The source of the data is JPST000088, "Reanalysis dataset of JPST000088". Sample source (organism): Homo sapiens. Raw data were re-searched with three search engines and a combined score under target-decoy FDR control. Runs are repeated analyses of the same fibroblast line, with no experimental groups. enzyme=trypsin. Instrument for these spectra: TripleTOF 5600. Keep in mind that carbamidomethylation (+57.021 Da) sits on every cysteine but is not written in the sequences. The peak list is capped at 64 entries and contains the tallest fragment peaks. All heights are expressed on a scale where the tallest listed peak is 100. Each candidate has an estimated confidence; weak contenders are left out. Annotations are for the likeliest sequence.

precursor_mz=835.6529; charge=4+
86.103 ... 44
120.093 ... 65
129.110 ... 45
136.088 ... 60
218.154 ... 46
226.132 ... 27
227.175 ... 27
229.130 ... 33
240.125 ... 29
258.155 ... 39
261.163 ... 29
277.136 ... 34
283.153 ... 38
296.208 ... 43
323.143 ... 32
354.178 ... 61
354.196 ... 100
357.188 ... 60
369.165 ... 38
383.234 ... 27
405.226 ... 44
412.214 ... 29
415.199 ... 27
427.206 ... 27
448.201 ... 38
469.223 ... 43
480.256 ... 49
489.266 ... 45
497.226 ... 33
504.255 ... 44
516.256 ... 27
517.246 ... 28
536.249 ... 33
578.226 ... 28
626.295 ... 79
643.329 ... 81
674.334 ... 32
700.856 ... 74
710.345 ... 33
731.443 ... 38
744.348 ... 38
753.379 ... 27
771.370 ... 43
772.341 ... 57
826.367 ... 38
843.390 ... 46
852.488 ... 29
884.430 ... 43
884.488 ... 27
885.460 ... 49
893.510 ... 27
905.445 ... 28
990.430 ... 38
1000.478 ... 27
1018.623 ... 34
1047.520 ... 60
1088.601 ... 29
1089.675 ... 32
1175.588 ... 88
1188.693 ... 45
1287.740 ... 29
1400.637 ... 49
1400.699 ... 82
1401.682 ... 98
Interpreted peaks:
218.154  y2 +AK
480.256  y4 +FD
771.370  y6 +QY
1047.520  y8 +YL
1175.588  y9 +Q
1400.699  y11 +PQ
700.856  y11 2+
772.341  b7
843.390  b8 +A
643.329  y10-H2O 2+
1000.478  y16-NH3 2+
626.295  b6-H2O
826.367  b8-NH3
354.178  internal PQQ
517.246  internal PQQY
Match: GVEEQTQAFFEGFNEILPQQYLQYFDAK
Estimated confidence: strong, 90%
Modifications: none; Calculated mass: 3338.5772 Da; Error: +1.6 ppm; Intensity explained: 31%; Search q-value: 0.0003; Observed mass: 3338.582 Da; Residues the ladder does not order: G1-Q7, F9-L17, P18-Q19, Y21-L22, Q23-Y24, F25-D26, A27-K28